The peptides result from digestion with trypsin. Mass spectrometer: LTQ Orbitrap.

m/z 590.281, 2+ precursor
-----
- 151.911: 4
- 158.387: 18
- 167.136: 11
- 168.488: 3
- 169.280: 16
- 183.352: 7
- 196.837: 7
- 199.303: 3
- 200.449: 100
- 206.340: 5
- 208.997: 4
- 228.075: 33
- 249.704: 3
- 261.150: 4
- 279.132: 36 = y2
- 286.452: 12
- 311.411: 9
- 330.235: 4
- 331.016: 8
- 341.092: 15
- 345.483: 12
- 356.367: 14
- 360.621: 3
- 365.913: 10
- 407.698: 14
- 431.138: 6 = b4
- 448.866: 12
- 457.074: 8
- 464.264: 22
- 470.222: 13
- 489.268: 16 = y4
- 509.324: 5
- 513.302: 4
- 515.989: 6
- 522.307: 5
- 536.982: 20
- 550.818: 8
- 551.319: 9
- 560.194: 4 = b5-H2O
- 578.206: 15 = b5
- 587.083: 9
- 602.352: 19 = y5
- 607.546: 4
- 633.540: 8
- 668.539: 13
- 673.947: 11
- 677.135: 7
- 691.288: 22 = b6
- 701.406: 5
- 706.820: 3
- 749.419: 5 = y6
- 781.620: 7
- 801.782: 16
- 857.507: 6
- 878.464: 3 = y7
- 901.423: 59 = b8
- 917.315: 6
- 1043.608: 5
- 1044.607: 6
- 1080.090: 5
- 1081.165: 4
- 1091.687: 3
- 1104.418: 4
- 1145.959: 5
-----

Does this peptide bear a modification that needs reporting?
No reportable modification.

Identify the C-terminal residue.
Tyrosine (Y)

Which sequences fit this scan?
DDAEFLPIPY, 0.99

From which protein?
Heat shock protein 25.4 (100141506, B0ZT34), residues 214 to 223.

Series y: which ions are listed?
y2, y4, y5, y6 and y7.

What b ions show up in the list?
b4, b5, b6 and b8.

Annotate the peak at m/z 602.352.
Ion y5 is the peak at m/z 602.352: the last 5 residues (LPIPY), charge 1+.